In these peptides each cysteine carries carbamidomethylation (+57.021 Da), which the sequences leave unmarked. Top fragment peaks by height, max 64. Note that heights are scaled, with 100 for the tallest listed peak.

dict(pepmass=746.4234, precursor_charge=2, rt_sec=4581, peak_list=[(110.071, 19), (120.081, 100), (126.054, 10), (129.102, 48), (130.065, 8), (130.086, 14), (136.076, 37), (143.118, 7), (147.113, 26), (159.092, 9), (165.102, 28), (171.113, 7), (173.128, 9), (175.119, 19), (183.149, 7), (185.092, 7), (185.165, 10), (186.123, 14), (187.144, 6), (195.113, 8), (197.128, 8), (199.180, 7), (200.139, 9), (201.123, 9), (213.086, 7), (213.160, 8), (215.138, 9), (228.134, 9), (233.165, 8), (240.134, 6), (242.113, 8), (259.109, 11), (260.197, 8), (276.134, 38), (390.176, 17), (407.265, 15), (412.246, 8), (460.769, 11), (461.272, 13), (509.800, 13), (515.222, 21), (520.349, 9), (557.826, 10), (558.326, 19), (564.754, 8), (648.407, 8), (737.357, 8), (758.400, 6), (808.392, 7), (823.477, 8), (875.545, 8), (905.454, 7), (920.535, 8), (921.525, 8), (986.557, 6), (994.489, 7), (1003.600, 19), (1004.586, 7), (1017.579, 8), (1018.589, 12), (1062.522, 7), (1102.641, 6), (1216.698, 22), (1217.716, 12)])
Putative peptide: FQNVQNLQIFIK
Estimated probability: 99%
Modifications: none; Error: +5.2 ppm; Intensity explained: 40%; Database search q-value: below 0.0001; Source protein: Thioredoxin-like protein 1 (100114636, A0A7M7LK12); Protein positions: 236-247; Neutral mass: 1490.832 Da; Order not shown by the fragments: F1-Q2, Q5-L7
Ions assigned: imm F = 120.081; y1-H2O = 129.102; b2 = 276.134; y1 = 147.113; y10 = 1216.698; y8 = 1003.600; b3 = 390.176; y3 = 407.265; y1-NH3 = 130.086; b2-NH3 = 259.109; y4 = 520.349; y2 = 260.197; y5 = 648.407; y8-NH3 = 986.557

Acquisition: Species: Nasonia vitripennis. Protein digestion was performed with trypsin. Run on Q Exactive HF.